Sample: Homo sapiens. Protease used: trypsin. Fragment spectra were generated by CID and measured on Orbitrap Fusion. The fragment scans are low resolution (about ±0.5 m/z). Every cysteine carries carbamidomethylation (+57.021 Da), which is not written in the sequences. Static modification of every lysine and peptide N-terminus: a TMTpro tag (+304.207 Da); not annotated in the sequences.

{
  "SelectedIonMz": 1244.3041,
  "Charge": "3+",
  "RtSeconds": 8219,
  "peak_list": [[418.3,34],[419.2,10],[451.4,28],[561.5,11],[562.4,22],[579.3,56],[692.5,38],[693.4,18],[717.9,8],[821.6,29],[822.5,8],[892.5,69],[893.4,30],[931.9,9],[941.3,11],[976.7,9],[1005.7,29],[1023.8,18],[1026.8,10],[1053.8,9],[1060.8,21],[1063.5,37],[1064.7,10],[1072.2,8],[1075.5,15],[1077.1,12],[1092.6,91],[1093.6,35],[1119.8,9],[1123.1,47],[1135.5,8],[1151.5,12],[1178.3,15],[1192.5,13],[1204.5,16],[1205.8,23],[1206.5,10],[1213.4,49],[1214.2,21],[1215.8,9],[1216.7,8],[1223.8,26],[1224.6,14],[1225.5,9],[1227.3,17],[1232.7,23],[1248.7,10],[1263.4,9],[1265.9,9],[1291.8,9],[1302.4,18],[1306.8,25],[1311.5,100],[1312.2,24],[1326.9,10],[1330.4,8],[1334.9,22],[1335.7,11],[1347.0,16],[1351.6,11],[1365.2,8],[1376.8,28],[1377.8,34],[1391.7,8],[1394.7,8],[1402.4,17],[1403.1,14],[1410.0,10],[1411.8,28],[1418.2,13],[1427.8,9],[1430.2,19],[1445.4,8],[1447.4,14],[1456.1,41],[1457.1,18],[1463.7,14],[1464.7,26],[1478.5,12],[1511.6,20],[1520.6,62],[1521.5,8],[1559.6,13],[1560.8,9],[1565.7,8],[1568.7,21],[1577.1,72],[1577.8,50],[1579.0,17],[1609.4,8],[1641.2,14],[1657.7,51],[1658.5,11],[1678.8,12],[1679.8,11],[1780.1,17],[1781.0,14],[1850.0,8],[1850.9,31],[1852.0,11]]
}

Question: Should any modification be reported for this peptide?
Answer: The answer is no.

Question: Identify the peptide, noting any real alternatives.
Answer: LPSSSTWGQQSNTTACQSQATLSLAEIQK (confident)

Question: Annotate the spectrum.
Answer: 451.4 [y1], 579.3 [y2], 692.5 [y3], 821.6 [y4], 892.5 [y5], 1005.7 [y6], 1092.6 [y7], 1205.8 [y8], 1306.8 [y9], 1377.8 [y10], 941.3 [y14++], 976.7 [y15++], 1178.3 [y19++], 1334.9 [y22++], 1427.8 [y23++], 1478.5 [y24++], 1565.7 [y26++], 1657.7 [y28++], 418.3 [b1], 1063.5 [b7], 1248.7 [b9], 1376.8 [b10], 1463.7 [b11], 1577.8 [b12], 1678.8 [b13], 1850.9 [b15], 1213.4 [b20++], 1456.1 [b25++], 1520.6 [b26++], 1577.1 [b27++], 562.4 [y2-NH3], 419.2 [b1 13C], 693.4 [y3 13C], 822.5 [y4 13C], 893.4 [y5 13C], 1064.7 [b7 13C], 1093.6 [y7 13C], 1579.0 [b12 13C], 1679.8 [b13 13C], 1852.0 [b15 13C]

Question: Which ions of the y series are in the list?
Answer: y1, y2, y3, y4, y5, y6, y7, y8, y9, y10, y14, y15, y19, y22, y23, y24, y26 and y28.

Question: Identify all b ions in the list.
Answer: b1, b7, b9, b10, b11, b12, b13, b15, b20, b25, b26 and b27.

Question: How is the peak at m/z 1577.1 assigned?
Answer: mz=1577.1; ion=b27++; description=the first 27 residues (LPSSSTWGQQSNTTACQSQATLSLAEI), charge 2+

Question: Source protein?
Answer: GRB10-interacting GYF protein 2 (GIGYF2, Q6Y7W6), residues 923 to 951.